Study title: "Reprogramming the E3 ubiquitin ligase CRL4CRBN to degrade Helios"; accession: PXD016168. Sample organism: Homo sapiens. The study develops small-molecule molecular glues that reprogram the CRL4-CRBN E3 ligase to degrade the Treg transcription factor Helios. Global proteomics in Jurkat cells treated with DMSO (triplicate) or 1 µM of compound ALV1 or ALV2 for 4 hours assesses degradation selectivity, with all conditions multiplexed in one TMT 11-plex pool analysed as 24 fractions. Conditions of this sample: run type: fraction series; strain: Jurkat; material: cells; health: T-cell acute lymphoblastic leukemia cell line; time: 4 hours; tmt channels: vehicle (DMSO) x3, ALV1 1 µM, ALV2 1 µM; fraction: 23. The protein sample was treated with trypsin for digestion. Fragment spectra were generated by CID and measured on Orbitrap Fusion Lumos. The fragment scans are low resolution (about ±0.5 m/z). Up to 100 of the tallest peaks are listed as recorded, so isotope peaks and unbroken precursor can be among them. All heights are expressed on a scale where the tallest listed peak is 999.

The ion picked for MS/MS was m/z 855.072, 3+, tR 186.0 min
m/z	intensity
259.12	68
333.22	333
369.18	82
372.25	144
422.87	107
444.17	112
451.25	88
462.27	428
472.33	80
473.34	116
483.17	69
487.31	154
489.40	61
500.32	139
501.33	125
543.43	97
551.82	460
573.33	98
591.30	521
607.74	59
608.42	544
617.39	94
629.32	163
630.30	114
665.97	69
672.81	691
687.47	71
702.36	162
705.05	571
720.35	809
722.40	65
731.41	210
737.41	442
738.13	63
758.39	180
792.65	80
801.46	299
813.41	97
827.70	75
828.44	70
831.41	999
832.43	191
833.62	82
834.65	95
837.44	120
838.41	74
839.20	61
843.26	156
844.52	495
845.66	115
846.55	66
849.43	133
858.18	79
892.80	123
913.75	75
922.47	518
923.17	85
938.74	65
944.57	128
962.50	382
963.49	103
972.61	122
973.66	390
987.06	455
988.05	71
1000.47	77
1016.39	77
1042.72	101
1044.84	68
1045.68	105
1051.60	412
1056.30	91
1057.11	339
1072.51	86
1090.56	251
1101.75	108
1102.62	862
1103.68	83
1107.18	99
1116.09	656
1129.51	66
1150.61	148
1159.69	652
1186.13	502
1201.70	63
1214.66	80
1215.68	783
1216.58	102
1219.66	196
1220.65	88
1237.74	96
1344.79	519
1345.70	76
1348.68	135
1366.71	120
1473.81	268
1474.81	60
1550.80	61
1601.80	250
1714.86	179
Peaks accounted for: 333.22 = y3 +SAR, 462.27 = y4 +E, 591.30 = y5 +E, 720.35 = y6 +E, 849.43 = y7 +E, 962.50 = y8 +L, 1090.56 = y9 +Q, 1219.66 = y10 +E, 1348.68 = y11 +E, 489.40 = b2 +(+229.16)-MQ, 617.39 = b3 +Q, 844.52 = b5 +NI, 487.31 = b6^2 +Q(+0.98), 1102.62 = b7 +E, 551.82 = b7^2, 1215.68 = b8 +L, 608.42 = b8^2, 1344.79 = b9 +E, 672.81 = b9^2, 1473.81 = b10 +E, 737.41 = b10^2, 1601.80 = b11 +Q, 801.46 = b11^2, 1714.86 = b12 +L, 858.18 = b12^2, 922.47 = b13^2 +E, 987.06 = b14^2 +E, 1051.60 = b15^2 +E, 1116.09 = b16^2 +E, 1159.69 = b17^2 +S, 573.33 = y5-H2O, 702.36 = y6-H2O, 831.41 = y7-H2O, 944.57 = y8-H2O, 1072.51 = y9-H2O, 665.97 = y11-H2O^2, 722.40 = y12-H2O^2, 472.33 = b2-NH3, 792.65 = b11-H2O^2, 913.75 = b13-H2O^2, 1042.72 = b15-H2O^2, 1107.18 = b16-H2O^2, 1150.61 = b17-H2O^2, 1186.13 = b18-H2O^2, 731.41 = b4 or y12^2, 973.66 = b6 or y16^2, 845.66 = b5 iso1, 963.49 = y8 iso1, 1103.68 = b7 iso1, 1216.58 = b8 iso1, 1220.65 = y10 iso1, 1345.70 = b9 iso1, 1474.81 = b10 iso1
Sequences that fit:
1. (+229.16)-MQQNIQ(+0.98)ELEEQLEEEESAR, probability 90%
2. (+229.16)-MQQN(+0.98)IQELEEQLEEEESAR, probability 5%
The peaks do not settle the modification site.
Mods: a TMT 6/10/11-plex tag on the N-terminus and deamidation on Q6; Calculated monoisotopic mass: 2562.1958 Da; Intensity explained: 75%; Bond coverage: 15 of 18; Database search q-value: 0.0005; Species: Homo sapiens